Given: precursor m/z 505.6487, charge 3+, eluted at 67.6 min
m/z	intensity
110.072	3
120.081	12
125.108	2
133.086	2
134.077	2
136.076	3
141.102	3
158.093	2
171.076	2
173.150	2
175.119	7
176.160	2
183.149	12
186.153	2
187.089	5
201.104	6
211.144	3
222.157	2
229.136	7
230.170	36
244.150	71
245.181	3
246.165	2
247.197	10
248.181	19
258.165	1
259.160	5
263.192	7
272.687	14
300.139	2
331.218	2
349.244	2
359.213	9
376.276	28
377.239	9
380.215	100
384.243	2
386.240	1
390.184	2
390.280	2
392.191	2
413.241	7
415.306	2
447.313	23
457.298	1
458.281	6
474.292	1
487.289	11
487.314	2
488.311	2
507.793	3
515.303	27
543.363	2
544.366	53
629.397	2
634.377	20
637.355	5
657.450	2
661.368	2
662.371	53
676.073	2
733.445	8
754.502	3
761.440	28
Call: (tmt)-EVGFVPLPAK(tmt)
Match confidence: 0.99
Modified residues: a TMT 6/10/11-plex tag on the N-terminus and a TMT 6/10/11-plex tag on K10
Theoretical neutral mass: 1513.9274 Da
Error: -2.1 ppm
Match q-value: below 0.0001
Protein match: Protein SphX (sphX, P39665)
Position in protein: 290-299
Protein's organism: Synechococcus elongatus
Observed mass: 1513.924 Da
Stretches of unproven order: none
Assignments: 120.081 = imm. F; 230.170 = cleaved tag; 272.687 = y3++; 331.218 = a1; 359.213 = b1; 376.276 = y1; 447.313 = y2; 458.281 = b2; 515.303 = b3; 544.366 = y3; 634.377 = a4; 657.450 = y4; 662.371 = b4; 733.445 = a5; 754.502 = y5; 761.440 = b5

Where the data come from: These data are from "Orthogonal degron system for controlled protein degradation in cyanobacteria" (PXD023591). The sample was obtained from Synechococcus elongatus PCC 7942 = FACHB-805. Conditions of this sample: strain: PCC 7942; method: TMT labelling, nanoLC-MS/MS Q Exactive HF-X, HCD DDA; mixed conditions: uninduced, 2 h induced, 4 h induced degron system (3 replicates each). The proteins had been digested by trypsin.